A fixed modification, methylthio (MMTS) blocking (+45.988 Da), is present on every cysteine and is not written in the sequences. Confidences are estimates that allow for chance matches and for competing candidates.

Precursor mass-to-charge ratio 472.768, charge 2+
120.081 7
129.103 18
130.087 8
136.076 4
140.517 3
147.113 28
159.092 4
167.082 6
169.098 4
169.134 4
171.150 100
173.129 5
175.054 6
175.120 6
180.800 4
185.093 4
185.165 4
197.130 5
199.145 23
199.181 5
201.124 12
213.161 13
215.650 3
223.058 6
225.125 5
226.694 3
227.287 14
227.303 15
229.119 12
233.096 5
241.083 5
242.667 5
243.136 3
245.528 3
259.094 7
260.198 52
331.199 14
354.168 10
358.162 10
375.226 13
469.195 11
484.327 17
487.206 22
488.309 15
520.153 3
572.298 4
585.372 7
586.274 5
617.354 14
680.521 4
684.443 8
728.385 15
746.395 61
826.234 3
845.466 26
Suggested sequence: VVEELDIK (99%)
Formula: C42H73N9O15
Backbone bonds with an ion: 7 of 7
Measured neutral mass: 943.521 Da
Residues the ladder does not order: none
Fragment matches: y1 +K (147.11), y2 +I (260.20), y3 +D (375.23), y4 +L (488.31), y5 +E (617.35), y6 +E (746.40), y7 +V (845.47), b2 +VV (199.15), y1-H2O (129.10), y1-NH3 (130.09), y6-H2O (728.39), a2 (171.15), int VE-CO (201.12), int EL-H2O (225.13), int VE (229.12), int EE-H2O (241.08), int EL (243.14), int EE (259.09), int VEE (358.16), int EELD (487.21)

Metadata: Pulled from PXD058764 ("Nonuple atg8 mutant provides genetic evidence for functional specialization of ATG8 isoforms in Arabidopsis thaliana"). Species sampled: Arabidopsis thaliana. Sample details: strain: Col-0; material: seedlings, 7-day-old; extract: streptavidin pull-down of biotinylated proteins, on-bead trypsin digest. Peptides were produced with trypsin as the protease. Fragment spectra were generated by HCD and measured on Orbitrap Exploris 480.